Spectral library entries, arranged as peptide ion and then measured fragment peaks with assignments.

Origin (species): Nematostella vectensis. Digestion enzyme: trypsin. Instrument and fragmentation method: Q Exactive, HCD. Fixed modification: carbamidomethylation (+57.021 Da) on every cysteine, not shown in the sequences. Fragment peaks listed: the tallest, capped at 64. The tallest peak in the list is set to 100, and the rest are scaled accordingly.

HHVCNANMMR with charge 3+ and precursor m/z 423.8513
88.040 6
97.934 11
109.034 5
110.071 46 imm. H
110.539 5
122.142 6
129.102 30
133.043 23 imm. C(cam)
136.075 6
147.113 5
160.140 5
175.119 21 y1
196.113 7
213.086 9
222.109 6
253.618 22
258.098 8
267.342 6
267.615 8 b4^2+
270.188 7
275.124 38 b2
275.207 9
279.131 12
279.665 10
284.124 8
288.036 29
289.034 72
290.032 7
293.018 11
306.159 9 y2
307.010 51
309.006 100
310.639 5
312.196 7
324.636 23 b5^2+
328.114 9
356.182 26 b3-18
374.193 12 b3
384.235 53
406.313 6
433.359 6
437.202 18 y3
461.273 7
517.205 6
534.221 9 b4
551.241 30 y4
558.324 22
596.313 9
622.281 10 y5
648.263 10 b5
711.344 21
1186.289 6
ID confidence: 0.99